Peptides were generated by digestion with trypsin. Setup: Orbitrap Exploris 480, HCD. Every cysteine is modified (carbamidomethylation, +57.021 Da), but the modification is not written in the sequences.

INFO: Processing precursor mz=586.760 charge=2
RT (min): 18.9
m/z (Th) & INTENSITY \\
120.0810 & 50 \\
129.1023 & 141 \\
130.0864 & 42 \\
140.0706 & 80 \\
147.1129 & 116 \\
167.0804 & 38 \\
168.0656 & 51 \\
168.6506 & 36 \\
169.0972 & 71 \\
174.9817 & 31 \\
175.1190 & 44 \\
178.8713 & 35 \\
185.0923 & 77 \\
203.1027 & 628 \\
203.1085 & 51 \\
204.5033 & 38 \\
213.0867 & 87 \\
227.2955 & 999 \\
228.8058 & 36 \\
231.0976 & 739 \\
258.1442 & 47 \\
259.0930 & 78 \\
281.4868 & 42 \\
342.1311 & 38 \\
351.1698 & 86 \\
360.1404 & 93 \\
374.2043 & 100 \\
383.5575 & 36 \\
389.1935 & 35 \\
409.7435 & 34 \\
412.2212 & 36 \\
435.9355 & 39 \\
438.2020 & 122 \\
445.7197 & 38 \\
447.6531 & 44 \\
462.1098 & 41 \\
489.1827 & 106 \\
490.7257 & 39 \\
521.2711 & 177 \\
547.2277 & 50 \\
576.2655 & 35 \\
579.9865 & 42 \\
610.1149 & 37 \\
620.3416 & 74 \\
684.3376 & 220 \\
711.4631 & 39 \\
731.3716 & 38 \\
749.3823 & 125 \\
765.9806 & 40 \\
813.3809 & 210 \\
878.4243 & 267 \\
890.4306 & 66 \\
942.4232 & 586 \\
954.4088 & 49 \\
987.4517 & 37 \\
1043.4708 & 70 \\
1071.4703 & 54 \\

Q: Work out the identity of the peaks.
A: 147.1129 -> y1; 351.1698 -> y3; 438.2020 -> y4; 684.3376 -> y6; 813.3809 -> y7; 942.4232 -> y8; 1071.4703 -> y9; 231.0976 -> b2; 360.1404 -> b3; 489.1827 -> b4; 129.1023 -> y1-H2O; 130.0864 -> y1-NH3; 374.2043 -> y4-CH4SO; 521.2711 -> y5-CH4SO; 620.3416 -> y6-CH4SO; 749.3823 -> y7-CH4SO; 878.4243 -> y8-CH4SO; 213.0867 -> b2-H2O; 342.1311 -> b3-H2O; 203.1027 -> a2; 259.0930 -> internal-EE; 120.0810 -> imm(F)

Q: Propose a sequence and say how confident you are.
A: TEEEVFSGM[Oxidation]K 99%

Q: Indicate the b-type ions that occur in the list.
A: b2, b3 and b4.

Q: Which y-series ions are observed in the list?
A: y1, y3, y4, y6, y7, y8 and y9.

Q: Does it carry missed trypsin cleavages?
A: No missed cleavages.

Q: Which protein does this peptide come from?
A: Versican core protein (VCAN, P13611), residues 716 to 725.